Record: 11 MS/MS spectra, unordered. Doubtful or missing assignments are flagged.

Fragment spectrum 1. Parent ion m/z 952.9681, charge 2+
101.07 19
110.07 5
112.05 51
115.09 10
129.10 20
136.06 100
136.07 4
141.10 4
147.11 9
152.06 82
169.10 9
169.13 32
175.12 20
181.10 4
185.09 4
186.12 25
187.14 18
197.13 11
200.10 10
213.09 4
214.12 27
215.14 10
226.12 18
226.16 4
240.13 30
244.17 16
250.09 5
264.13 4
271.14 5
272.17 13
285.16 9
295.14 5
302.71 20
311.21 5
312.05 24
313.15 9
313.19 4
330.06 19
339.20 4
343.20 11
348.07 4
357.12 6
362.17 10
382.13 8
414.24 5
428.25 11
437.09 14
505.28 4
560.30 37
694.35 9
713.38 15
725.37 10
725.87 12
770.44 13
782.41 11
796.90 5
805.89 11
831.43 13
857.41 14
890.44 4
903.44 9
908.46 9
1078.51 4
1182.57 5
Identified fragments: 147.11 y1 +K, 244.17 y2 +P, 428.25 y4 +PS, 215.14 b2 +TI, 343.20 b3 +Q, 414.24 b4 +A, 713.38 b7 +AVE, 129.10 y1-18, 226.16 y2-18, 313.19 y3-18, 197.13 b2-18, 782.41 b8-18, 187.14 a2, 101.07 immonium Q
Assignment: TIQAAVESPKS(ph)PTSPSPK
Estimated probability: 60%
Other contenders: TIQAAVES(ph)PKSPTSPSPK (25%)

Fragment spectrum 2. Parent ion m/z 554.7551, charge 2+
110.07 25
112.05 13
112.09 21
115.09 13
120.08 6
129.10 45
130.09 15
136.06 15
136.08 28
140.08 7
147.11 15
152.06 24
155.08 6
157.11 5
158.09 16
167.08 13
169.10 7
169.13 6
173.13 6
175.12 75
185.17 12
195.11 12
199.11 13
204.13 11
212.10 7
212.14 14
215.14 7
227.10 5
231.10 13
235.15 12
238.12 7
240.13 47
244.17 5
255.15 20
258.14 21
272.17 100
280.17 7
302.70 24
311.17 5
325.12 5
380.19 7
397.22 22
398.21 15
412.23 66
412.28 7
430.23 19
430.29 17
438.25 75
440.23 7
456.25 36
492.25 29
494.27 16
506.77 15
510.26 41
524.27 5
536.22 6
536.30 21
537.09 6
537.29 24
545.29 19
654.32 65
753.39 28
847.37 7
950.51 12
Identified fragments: 175.12 y1 +R, 272.17 y2 +P, 536.22 y4 +PS(ph), 258.14 b3 +GSI, 157.11 y1-18, 158.09 y1-17, 255.15 y2-17, 438.25 y4-98, 654.32 y6-98, 753.39 y7-98, 240.13 b3-18, 112.09 immonium R-17
Assignment: GSIVSEPS(ph)PR
Estimated probability: 98%
Protein: UPD-GlcNAc transporter (NCU02980, Q1K947) | Residues whose order the peaks leave open: G1-I3, V4-E6, P7-S8

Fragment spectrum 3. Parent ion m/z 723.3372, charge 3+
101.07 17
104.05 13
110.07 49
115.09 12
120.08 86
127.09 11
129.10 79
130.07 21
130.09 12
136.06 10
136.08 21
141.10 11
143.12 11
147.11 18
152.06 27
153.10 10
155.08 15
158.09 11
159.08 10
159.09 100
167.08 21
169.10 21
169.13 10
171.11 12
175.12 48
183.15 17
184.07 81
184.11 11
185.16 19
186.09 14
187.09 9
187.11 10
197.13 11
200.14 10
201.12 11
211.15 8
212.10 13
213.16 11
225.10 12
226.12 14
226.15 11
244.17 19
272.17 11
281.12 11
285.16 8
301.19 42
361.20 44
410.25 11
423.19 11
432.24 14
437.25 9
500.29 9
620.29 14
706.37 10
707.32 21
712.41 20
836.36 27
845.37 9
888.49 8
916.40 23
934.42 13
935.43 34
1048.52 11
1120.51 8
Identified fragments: 147.11 y1 +K, 244.17 y2 +P, 301.19 y3 +G, 620.29 y6 +GMM, 707.32 y7 +S, 836.36 y8 +E, 935.43 y9 +V, 1048.52 y10 +L, 934.42 b9, 1120.51 b10 +W, 129.10 y1-18, 130.09 y1-17, 226.15 y2-18, 410.25 b4-98, 845.37 b8-18, 423.19 b8-18(2+), 916.40 b9-18, 104.05 immonium M, 159.09 immonium W
Assignment: RAS(ph)LGPNSAWLVESGMMGPK
Estimated probability: 80%
Other contenders: RASLGPNS(ph)AWLVESGMMGPK (15%)
Protein: Kinesin (NCU06144, Q7S5E4)

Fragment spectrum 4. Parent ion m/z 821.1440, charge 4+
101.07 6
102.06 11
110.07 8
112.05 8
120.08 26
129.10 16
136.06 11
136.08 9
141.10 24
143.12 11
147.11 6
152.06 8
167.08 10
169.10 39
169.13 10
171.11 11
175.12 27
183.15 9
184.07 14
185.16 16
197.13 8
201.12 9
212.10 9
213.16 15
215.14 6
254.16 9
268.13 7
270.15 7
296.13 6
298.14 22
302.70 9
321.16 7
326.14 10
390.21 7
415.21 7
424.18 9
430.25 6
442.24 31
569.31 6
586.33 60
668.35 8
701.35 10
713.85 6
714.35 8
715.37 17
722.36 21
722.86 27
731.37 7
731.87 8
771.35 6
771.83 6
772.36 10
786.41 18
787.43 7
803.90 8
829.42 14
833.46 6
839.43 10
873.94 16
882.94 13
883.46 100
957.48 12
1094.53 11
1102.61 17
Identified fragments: 175.12 y1 +R, 390.21 y3 +NT, 586.33 y5 +PV, 715.37 y6 +E, 786.41 y7 +A, 883.46 y8 +P, 442.24 y8(2+), 213.16 b2 +VI, 1102.61 b10, 803.90 b14(2+), 839.43 b15(2+) +A, 873.94 b16-98(2+), 1094.53 b21-98(2+), 185.16 a2, 141.10 internal PA-28, 143.12 internal VA-28, 169.10 internal PA, 169.13 internal PV-28, 171.11 internal VA, 197.13 internal PV, 254.16 internal RP, 298.14 internal PAE, 101.07 immonium Q, 102.06 immonium E, 110.07 immonium H, 136.08 immonium Y
Assignment: VIVANQRPSHPDYEAS(ph)PSEAGLPAEPVNTR
Estimated probability: 65%
Other contenders: VIVANQRPSHPDYEASPS(ph)EAGLPAEPVNTR (25%)
Protein: Methylenetetrahydrofolate reductase 2 (NCU09545, Q7S2B6)

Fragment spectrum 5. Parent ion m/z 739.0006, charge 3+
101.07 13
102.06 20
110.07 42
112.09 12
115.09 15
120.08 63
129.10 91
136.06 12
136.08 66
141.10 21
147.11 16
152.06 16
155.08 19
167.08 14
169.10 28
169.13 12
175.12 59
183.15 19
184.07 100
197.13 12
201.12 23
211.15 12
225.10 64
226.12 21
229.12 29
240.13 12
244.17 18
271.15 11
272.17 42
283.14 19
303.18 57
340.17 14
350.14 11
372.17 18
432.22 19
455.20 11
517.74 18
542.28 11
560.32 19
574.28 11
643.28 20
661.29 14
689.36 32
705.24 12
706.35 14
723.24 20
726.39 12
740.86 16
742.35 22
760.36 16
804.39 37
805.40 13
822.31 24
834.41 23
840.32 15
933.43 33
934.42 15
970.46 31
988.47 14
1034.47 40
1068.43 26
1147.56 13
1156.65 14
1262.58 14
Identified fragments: 175.12 y1 +R, 303.18 y2 +Q, 432.22 y3 +E, 560.32 y4 +K, 689.36 y5 +E, 804.39 y6 +D, 933.43 y7 +E, 1034.47 y8 +T, 517.74 y8(2+), 1147.56 y9 +L, 574.28 y9(2+), 1262.58 y10 +D, 271.15 b2 +RN, 840.32 b7, 1068.43 b9 +LD, 340.17 b3-98, 455.20 b4-98, 643.28 b6-98, 723.24 b6-18, 742.35 b7-98, 822.31 b7-18, 970.46 b9-98, 542.28 b10-98(2+), 706.35 precursor-98(3+), 101.07 immonium Q, 102.06 immonium E, 112.09 immonium R-17
Assignment: RNS(ph)DTSVLDLTEDEKEQR
Estimated probability: 95%
Protein: Pal1-domain-containing protein (NCU00687, Q7SHW7) | Residues whose order the peaks leave open: R1-N2, S3-V7

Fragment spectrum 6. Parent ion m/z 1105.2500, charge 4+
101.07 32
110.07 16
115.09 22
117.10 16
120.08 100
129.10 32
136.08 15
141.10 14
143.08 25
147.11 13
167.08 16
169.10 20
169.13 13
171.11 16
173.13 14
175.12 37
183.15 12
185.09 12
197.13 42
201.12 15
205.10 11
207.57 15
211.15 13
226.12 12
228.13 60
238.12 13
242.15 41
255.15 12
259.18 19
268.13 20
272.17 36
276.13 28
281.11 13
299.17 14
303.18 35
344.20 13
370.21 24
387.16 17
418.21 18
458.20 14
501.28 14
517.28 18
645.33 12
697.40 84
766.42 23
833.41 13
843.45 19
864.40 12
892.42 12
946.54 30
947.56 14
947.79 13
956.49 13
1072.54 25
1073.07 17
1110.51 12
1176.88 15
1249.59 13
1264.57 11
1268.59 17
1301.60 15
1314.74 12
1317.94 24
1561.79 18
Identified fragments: 175.12 y1 +R, 272.17 y2 +P, 501.28 y4 +TQ, 697.40 y6 +PV, 864.40 y7 +S(ph), 1301.60 y11, 892.42 y15(2+), 143.08 b2 +AA, 242.15 b3 +V, 370.21 b4 +Q, 517.28 b5 +F, 645.33 b7 +GA, 255.15 y2-17, 766.42 y7-98, 833.41 y14-17(2+), 843.45 y15-98(2+), 956.49 y17-98(2+), 1249.59 y22-98(2+), 115.09 a2, 276.13 internal FGA, 299.17 internal AVQ, 458.20 internal GDRE, 101.07 immonium Q, 120.08 immonium F
Assignment: AAVQFGAFSLNEEDDIDGDREEPETRPQPPQDS(ph)PVTQPR
Estimated probability: 90%
Protein: RNA polymerase II degradation factor 1 (NCU07282, Q7S985) | Residues whose order the peaks leave open: G6-A7, F8-E24, T25-Q28, P29-D32, P34-V35, T36-Q37

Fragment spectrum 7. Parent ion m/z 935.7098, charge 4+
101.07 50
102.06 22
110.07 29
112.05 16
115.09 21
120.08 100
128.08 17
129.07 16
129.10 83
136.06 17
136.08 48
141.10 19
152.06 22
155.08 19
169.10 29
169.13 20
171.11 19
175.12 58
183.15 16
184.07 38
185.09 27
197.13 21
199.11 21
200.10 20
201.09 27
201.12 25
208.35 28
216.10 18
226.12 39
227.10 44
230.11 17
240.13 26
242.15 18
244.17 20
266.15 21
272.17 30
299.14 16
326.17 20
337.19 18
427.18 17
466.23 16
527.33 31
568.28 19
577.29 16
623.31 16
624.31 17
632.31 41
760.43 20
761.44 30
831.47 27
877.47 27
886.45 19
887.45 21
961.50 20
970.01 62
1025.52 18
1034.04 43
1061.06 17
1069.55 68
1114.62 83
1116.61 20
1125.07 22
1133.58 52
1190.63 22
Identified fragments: 175.12 y1 +R, 527.33 y5, 761.44 y7 +YA, 877.47 y16(2+), 970.01 y18(2+) +GQ, 1034.04 y19(2+) +Q, 1069.55 y20(2+) +A, 1133.58 y21(2+) +Q, 201.12 b2 +LS, 961.50 y18-17(2+), 1025.52 y19-17(2+), 1061.06 y20-17(2+), 1125.07 y21-17(2+), 568.28 b10-98(2+), 632.31 b11-98(2+), 101.07 immonium Q, 110.07 immonium H, 136.08 immonium Y
Assignment: LSQQT(ph)THTQQQIQAQGQSYSRPTSTLYAPIAAR
Estimated probability: 35%
Other contenders: LSQQTT(ph)HTQQQIQAQGQSYSRPTSTLYAPIAAR (25%); LSQQTTHT(ph)QQQIQAQGQSYSRPTSTLYAPIAAR (25%); LS(ph)QQTTHTQQQIQAQGQSYSRPTSTLYAPIAAR (5%)
Protein: MAP kinase activator (NCU06593, Q7S9S2)

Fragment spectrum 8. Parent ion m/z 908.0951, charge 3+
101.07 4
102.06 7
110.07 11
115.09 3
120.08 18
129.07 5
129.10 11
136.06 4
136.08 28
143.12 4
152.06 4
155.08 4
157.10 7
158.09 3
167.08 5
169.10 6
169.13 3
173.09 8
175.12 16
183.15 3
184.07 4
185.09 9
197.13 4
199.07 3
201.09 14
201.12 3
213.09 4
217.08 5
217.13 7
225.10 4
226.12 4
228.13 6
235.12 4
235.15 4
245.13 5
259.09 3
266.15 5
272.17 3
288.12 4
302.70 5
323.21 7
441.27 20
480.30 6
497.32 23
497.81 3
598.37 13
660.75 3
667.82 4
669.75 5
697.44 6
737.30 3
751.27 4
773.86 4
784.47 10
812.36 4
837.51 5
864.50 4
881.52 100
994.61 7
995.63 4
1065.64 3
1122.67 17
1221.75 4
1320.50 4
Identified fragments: 175.12 y1 +R, 497.32 y4 +PPK, 598.37 y5 +T, 697.44 y6 +V, 784.47 y7 +S, 881.52 y8 +P, 441.27 y8(2+), 994.61 y9 +L, 497.81 y9(2+), 1065.64 y10 +A, 1122.67 y11 +G, 201.09 b2 +AE, 288.12 b3 +S, 669.75 b12(2+), 751.27 b13(2+) +Y, 158.09 y1-17, 480.30 y4-17, 864.50 y8-17, 812.36 b8-98, 173.09 a2, 101.07 internal GA-28, 129.07 internal GA, 129.10 internal VG-28, 157.10 internal VG, 167.08 internal SP-18, 185.09 internal SP, 199.07 internal ES-18, 201.12 internal VT, 213.09 internal PD, 217.08 internal ES, 228.13 internal VGA, 323.21 internal PPK, 102.06 immonium E, 136.08 immonium Y
Assignment: AESPSDRS(ph)PDSEYVGALPSVTPPKR
Estimated probability: 65%
Other contenders: AESPS(ph)DRSPDSEYVGALPSVTPPKR (20%); AESPSDRSPDS(ph)EYVGALPSVTPPKR (5%); AES(ph)PSDRSPDSEYVGALPSVTPPKR (5%)
Protein: Triacylglycerol lipase (NCU02148, Q7SER8)

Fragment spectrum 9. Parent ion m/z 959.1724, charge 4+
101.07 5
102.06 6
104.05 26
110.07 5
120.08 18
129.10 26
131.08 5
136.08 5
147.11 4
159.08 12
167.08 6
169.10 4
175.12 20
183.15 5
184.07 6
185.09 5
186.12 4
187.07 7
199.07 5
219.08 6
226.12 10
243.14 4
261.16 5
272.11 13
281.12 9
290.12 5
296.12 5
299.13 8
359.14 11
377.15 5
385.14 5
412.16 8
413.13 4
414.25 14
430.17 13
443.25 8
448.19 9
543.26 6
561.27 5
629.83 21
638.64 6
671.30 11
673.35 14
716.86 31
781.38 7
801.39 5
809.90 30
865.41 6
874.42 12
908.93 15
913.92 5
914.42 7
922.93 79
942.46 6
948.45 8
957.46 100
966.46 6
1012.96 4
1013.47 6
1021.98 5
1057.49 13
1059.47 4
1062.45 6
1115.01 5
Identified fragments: 175.12 y1 +R, 414.25 y4 +PAA, 443.25 y8(2+), 629.83 y11(2+) +PFE, 673.35 y12(2+) +S, 716.86 y13(2+) +S, 781.38 y14(2+) +E, 809.90 y15(2+) +G, 874.42 y16(2+) +E, 671.30 y18(3+) +PS(ph), 159.08 b2 +AS, 290.12 b3 +M, 377.15 b4 +S, 448.19 b5 +A, 561.27 b6 +I, 865.41 y16-18(2+), 908.93 y17-98(2+), 957.46 y18-98(2+), 1021.98 y19-98(2+), 1062.45 y19-17(2+), 1057.49 y20-98(2+), 1115.01 y21-98(2+), 272.11 b3-18, 359.14 b4-18, 430.17 b5-18, 543.26 b6-18, 131.08 a2, 167.08 internal SP-18, 169.10 internal PA, 185.09 internal SP, 187.07 internal DA, 219.08 internal SM, 243.14 internal NK, 101.07 immonium Q, 102.06 immonium E, 104.05 immonium M, 120.08 immonium F
Assignment: ASMSAIANKFQDNEDAEPS(ph)EGESSPFEEVSRPAAR
Estimated probability: 99%
Protein: Coronin (crn, Q7RXM4) | Residues whose order the peaks leave open: A1-S2, A7-E17, P18-S19, P25-E27, E28-R31, P32-A34

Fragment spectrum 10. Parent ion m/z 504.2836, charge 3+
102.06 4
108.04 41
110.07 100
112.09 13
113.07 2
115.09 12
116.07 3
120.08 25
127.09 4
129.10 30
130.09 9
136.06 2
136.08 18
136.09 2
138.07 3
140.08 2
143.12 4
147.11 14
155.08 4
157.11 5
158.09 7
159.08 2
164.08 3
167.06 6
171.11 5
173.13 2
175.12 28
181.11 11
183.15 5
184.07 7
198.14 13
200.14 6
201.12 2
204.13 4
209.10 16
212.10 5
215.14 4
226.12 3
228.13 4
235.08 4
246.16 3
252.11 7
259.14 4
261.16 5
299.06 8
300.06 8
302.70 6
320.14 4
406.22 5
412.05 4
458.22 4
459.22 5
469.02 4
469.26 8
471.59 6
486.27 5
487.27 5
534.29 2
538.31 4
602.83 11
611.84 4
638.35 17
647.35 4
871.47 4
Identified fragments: 147.11 y1 +K, 534.29 y5, 171.11 b2 +LG, 228.13 b3 +G, 129.10 y1-18, 130.09 y1-17, 143.12 a2, 200.14 a3, 212.10 internal GGP, 469.26 internal IHAF, 110.07 immonium H, 120.08 immonium F
Assignment: LGGPIHAFIASSNVK
Estimated probability: 90%
Protein: Probable electron transfer flavoprotein subunit alpha (NCU08004, Q7RVY2) | Residues whose order the peaks leave open: L1-G2, P4-A10, S11-V14

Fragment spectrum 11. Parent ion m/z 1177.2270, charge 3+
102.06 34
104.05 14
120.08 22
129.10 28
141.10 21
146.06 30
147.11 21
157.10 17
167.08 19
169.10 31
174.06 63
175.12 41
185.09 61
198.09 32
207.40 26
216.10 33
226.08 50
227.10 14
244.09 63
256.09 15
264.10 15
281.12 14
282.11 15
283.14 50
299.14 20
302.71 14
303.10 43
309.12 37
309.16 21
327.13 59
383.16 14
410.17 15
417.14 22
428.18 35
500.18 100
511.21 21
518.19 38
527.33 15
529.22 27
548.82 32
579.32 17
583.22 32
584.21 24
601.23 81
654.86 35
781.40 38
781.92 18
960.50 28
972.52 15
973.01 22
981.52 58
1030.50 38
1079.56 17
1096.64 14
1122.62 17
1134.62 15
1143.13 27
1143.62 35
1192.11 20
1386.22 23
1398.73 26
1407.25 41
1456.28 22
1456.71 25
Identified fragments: 175.12 y1 +R, 1096.64 y9, 548.82 y9(2+), 654.86 y11(2+) +PD, 1030.50 y18(2+), 1192.11 y21(2+) +PLL, 174.06 b1 +(ac)-M, 303.10 b2 +E, 417.14 b3 +N, 518.19 b4 +T, 981.52 y18-98(2+), 500.18 b4-18, 601.23 b5-18, 146.06 a1, 428.18 internal PSEN, 529.22 internal PSENT, 102.06 immonium E, 104.05 immonium M
Assignment: (ac)-MENTTPSENTPLLPTTTPSS(ph)PDVSRPTRPQR
Estimated probability: 50%
Other contenders: (ac)-MENTTPSENTPLLPTTTPS(ph)SPDVSRPTRPQR (15%); (ac)-MENTTPSENTPLLPTTT(ph)PSSPDVSRPTRPQR (10%); (ac)-MENTTPSENTPLLPTT(ph)TPSSPDVSRPTRPQR (5%)
Protein: Sporulation protein RMD1 (NCU07558, Q7S1Z5)

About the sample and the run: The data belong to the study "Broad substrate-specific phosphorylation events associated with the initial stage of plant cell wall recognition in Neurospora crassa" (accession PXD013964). The sample comes from Neurospora crassa. Cleaved with trypsin. Acquisition was done on Q Exactive.